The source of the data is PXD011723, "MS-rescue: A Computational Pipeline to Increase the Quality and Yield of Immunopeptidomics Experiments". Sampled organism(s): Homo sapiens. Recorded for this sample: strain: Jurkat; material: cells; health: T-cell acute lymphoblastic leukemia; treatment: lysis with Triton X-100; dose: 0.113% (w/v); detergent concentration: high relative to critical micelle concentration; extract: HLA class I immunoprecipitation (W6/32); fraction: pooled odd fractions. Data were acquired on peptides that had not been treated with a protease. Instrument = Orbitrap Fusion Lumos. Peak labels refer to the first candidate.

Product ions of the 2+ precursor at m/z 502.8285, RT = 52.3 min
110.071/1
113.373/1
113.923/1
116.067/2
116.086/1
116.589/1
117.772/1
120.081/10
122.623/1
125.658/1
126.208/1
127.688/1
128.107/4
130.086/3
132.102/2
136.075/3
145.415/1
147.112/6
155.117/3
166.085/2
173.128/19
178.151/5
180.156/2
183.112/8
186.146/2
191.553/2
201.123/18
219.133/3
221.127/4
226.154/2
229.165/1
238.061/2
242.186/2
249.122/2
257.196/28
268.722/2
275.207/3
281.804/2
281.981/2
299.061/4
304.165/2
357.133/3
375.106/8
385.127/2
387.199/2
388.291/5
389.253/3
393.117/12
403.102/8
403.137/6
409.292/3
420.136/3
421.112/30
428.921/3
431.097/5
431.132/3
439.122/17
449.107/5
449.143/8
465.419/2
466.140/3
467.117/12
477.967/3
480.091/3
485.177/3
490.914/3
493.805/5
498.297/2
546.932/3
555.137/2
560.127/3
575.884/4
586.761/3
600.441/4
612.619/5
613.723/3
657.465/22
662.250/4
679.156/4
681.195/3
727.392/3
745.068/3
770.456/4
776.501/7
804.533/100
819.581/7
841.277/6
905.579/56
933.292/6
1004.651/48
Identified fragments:
- 147.112: y1 +K
- 275.207: y2 +K
- 388.291: y3 +L
- 600.441: y5 +VI
- 657.465: y6 +G
- 804.533: y7 +F
- 905.579: y8 +T
- 201.123: b2 +VT
- 130.086: y1-17
- 257.196: y2-18
- 183.112: b2-18
- 387.199: b4-18
- 173.128: a2
- 1004.651: precursor
- 221.127: internal TF-28
- 242.186: internal LK
- 249.122: internal TF
- 304.165: internal FGV
- 120.081: immonium F
Possible sequences:
1. VTFGVILKK (very strong, 99%)
Formula: C49H85N11O11
Explained intensity: 55%
Bond coverage: 7 of 8
Protein match: Protein MCM10 homolog (MCM10, Q7L590)
Measured neutral mass: 1003.642 Da
Order not shown by the fragments: V5-I6